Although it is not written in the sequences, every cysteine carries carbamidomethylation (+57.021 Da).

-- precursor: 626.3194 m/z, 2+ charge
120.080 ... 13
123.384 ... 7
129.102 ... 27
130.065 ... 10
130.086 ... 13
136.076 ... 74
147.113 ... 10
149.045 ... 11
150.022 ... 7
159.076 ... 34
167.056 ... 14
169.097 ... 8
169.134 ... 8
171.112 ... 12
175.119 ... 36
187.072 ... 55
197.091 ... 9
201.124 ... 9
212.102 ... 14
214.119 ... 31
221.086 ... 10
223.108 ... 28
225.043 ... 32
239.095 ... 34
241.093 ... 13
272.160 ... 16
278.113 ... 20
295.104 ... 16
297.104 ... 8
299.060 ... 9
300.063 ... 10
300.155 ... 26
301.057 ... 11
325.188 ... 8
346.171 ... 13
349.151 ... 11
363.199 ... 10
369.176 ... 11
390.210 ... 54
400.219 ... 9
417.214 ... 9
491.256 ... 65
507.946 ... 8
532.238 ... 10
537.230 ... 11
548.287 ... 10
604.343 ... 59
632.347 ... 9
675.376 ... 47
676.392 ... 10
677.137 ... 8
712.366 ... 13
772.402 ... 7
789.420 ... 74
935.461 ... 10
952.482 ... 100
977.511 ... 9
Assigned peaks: 175.119 is y1 +R | 363.199 is y3 +ST | 491.256 is y5 +GA | 604.343 is y6 +L | 675.376 is y7 +A | 789.420 is y8 +N | 952.482 is y9 +Y | 187.072 is b2 +DA | 300.155 is b3 +I | 346.171 is y3-NH3 | 935.461 is y9-NH3 | 159.076 is a2 | 272.160 is a3 | 171.112 is LG internal | 278.113 is YN internal | 349.151 is YNA internal | 136.076 is Y immonium
Top candidate: DAIYNALGASTR, probability 99%
Modified residues: none; Chemical formula: C53H86N16O19; Intensity explained: 55%; Cleavages seen: 8 of 11; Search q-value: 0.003; Neutral mass: 1250.624 Da; Order not fixed by the main ion series: D1-A2, G8-A9, S10-T11

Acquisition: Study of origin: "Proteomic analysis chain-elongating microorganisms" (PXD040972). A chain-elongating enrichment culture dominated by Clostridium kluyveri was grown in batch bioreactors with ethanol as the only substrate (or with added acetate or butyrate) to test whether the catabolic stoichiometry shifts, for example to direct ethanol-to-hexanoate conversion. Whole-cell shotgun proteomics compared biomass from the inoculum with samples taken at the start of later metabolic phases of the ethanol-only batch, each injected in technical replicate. Recorded for this sample: organism: Clostridium kluyveri-dominated enrichment culture; material: cell pellet; medium: mineral medium. Enzyme used for proteolysis: trypsin. MS/MS on Q Exactive, fragmentation by HCD.